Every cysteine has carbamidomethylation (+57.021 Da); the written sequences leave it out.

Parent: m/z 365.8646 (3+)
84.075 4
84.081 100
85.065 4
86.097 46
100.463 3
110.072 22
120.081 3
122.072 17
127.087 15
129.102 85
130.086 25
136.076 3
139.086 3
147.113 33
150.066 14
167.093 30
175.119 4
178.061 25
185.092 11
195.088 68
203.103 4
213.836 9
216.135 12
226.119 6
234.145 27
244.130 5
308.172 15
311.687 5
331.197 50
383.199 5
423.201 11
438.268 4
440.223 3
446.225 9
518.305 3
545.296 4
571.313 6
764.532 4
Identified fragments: 147.113: y_1 | 234.145: y_2 | 331.197: y_3 | 446.225: y_4 | 545.296: y_5 | 195.088: b_2 | 308.172: b_3 | 423.201: b_4 | 383.199: b_7²⁺ | 129.102: y_1-H2O | 130.086: y_1-NH3 | 216.135: y_2-H2O | 167.093: a_2 | 185.092: PS internal | 244.130: DK internal | 84.081: immonium K-NH3 | 86.097: immonium L/I | 110.072: immonium H
Proposed peptides:
- GHLDKVDPSK: very strong, 99%
Mass error: -0.0 ppm
Intensity explained: 80%
Source protein: ATP synthase alpha subunit C-terminal domain-containing protein (DPMN_112918, A0A9D4KHR7)
Measured neutral mass: 1094.572 Da

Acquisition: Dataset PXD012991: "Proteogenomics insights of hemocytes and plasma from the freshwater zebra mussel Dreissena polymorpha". organism=Dreissena polymorpha. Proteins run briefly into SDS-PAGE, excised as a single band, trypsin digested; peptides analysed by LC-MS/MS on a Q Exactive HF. Digestion of the proteins employed trypsin.